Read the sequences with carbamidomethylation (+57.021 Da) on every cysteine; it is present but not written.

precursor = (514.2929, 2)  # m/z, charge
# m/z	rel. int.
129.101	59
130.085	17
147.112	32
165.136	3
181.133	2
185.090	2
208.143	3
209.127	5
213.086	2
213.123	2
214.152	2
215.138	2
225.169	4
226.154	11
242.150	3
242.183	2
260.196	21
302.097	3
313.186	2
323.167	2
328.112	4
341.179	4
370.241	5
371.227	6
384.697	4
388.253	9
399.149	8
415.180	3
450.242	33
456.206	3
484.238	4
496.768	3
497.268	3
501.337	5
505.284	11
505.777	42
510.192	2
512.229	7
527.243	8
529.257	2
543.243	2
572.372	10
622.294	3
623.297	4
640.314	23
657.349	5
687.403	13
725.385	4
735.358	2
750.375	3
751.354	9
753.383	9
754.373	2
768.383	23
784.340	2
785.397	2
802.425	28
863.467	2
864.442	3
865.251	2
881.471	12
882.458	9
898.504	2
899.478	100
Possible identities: {"KPDDALQLK": 0.99}
PTMs: none; Molecular formula: C45H78N12O15; Calculated mass: 1026.5710 Da; Mass error: +0.3 ppm; Intensity explained: 87%; Bonds covered: 8 of 8; Species: Caenorhabditis elegans; Observed mass: 1026.571 Da; Residues whose order the peaks leave open: none
Peak annotations: y1-H2O at 129.101, y1-NH3 at 130.085, y1 at 147.112, internal PD-CO at 185.090, b2-H2O at 208.143, b2-NH3 at 209.127, internal PD at 213.086, internal LQ-CO at 214.152, b2 at 226.154, internal LQ at 242.150, y2-H2O at 242.183, y2 at 260.196, internal DDA at 302.097, a3 at 313.186, b3-H2O at 323.167, internal PDD at 328.112, b3 at 341.179, y3-H2O at 370.241, y3-NH3 at 371.227, b7++ at 384.697, y3 at 388.253, internal PDDA at 399.149, internal DDAL at 415.180, y8++ at 450.242, b4 at 456.206, y4 at 501.337, precursor-H2O++ at 505.284, precursor-NH3++ at 505.777, internal PDDAL at 512.229, b5 at 527.243, y5 at 572.372, b6-NH3 at 623.297, y6 at 687.403, b7-H2O at 750.375, b7-NH3 at 751.354, b7 at 768.383, y7-NH3 at 785.397, y7 at 802.425, b8-NH3 at 864.442, b8 at 881.471, y8-NH3 at 882.458, y8 at 899.478

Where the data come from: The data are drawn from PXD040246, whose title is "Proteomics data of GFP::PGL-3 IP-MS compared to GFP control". Organism of origin: Caenorhabditis elegans. Proteolysis was carried out with trypsin. Precursors were fragmented using HCD; instrument: Orbitrap Exploris 480.